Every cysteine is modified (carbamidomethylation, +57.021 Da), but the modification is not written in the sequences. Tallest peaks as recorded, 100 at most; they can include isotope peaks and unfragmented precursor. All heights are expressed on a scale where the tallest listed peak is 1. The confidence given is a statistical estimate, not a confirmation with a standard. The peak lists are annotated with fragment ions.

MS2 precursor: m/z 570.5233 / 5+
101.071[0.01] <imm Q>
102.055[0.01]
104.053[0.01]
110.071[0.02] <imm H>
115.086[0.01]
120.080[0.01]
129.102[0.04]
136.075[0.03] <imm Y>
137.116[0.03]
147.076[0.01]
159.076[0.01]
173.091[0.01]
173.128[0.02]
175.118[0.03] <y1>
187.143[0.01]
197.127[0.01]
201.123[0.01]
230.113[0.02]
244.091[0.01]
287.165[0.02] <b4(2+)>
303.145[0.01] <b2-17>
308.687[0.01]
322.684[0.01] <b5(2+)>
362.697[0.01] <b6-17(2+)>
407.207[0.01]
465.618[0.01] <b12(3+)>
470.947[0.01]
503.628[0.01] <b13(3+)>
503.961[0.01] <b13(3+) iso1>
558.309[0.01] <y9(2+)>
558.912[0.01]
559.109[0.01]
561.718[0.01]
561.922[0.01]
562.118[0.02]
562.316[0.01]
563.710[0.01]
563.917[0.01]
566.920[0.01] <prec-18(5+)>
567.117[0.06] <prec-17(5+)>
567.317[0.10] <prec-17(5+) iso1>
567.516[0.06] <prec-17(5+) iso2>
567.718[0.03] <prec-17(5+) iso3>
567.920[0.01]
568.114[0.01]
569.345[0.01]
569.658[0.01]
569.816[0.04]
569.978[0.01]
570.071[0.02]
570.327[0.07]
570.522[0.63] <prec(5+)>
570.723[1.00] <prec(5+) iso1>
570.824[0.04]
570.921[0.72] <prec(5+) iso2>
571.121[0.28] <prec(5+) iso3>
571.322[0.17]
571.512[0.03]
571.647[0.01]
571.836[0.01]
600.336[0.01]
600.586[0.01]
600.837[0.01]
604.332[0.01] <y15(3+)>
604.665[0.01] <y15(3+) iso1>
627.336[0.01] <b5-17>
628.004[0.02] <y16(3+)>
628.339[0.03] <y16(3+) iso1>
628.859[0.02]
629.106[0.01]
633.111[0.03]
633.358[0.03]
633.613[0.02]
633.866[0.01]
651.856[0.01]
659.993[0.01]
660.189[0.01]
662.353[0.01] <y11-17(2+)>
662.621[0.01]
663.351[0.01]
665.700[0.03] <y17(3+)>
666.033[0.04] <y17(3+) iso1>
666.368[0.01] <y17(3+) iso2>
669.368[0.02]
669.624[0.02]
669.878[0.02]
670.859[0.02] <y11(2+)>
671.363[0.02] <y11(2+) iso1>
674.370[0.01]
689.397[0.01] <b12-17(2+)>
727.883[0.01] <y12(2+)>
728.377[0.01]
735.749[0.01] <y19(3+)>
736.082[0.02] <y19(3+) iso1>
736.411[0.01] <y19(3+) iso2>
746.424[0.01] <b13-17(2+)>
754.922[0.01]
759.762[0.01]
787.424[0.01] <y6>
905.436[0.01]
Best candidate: YRPRAPIIAVTRNPQTARQAHLYR [99%]
Elemental formula: C126H206N44O32
Cleavages seen: 10 of 23
Protein match: Pyruvate kinase PKM (PKM, P14618)
Protein positions: 444-467
Species: Homo sapiens
Precursor neutral mass: 2847.580 Da

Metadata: Organism: Homo sapiens. Recorded for this sample: material: cell lysate; method: SILAC, Q Exactive; silac pair: MCF-10A vs MCF-7. The proteins had been digested by trypsin. The data were collected using HCD fragmentation.